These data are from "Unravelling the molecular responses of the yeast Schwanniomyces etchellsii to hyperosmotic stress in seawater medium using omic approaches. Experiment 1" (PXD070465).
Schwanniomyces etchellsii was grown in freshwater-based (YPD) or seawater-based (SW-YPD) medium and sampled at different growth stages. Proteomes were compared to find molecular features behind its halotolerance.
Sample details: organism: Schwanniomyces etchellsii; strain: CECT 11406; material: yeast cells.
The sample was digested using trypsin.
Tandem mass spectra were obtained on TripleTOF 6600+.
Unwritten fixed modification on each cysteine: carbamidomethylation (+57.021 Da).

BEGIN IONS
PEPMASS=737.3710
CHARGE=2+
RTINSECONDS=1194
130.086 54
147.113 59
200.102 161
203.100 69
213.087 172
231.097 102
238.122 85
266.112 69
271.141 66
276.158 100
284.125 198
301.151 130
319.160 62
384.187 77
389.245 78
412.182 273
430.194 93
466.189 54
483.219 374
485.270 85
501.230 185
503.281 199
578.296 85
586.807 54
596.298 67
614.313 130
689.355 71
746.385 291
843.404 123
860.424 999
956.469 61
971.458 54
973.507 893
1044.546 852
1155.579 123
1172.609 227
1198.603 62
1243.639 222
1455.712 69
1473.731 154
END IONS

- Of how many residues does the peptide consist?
  Residue count: 13.

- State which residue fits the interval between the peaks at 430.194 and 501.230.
  gap=71.036; residue=alanine (A); residue mass=71.037

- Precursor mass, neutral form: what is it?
  1472.727 Da, the result of (m/z minus 1.00728) times 2.

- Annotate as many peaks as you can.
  {"y7": 860.424, "y8": 973.507, "y9": 1044.546, "b5-H2O": 483.219, "y6": 746.385, "b4-H2O": 412.182, "y10": 1172.609, "y11": 1243.639, "y4": 503.281, "b3-H2O": 284.125, "b5": 501.230, "b2-H2O": 213.087, "int(AQ)": 200.102, "prec": 1473.731, "b6": 614.313, "int(TAQ)": 301.151, "y7-NH3": 843.404, "y10-NH3": 1155.579, "b2": 231.097, "y2": 276.158, "b4": 430.194, "y10-NH3^2": 578.296, "y4-H2O": 485.270, "y3": 389.245, "y5": 689.355, "a2": 203.100, "b6-H2O": 596.298, "int(AQA)": 271.141, "y1": 147.113, "y1-NH3": 130.086, "y10^2": 586.807, "b9": 971.458}

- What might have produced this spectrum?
  ETAQAINGWNLEK
Chance of being right: 99%

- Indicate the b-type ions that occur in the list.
  b2, b4, b5, b6 and b9.

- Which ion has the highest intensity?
  m/z 860.424 corresponds to y7, i.e. the last 7 residues (NGWNLEK), charge 1+.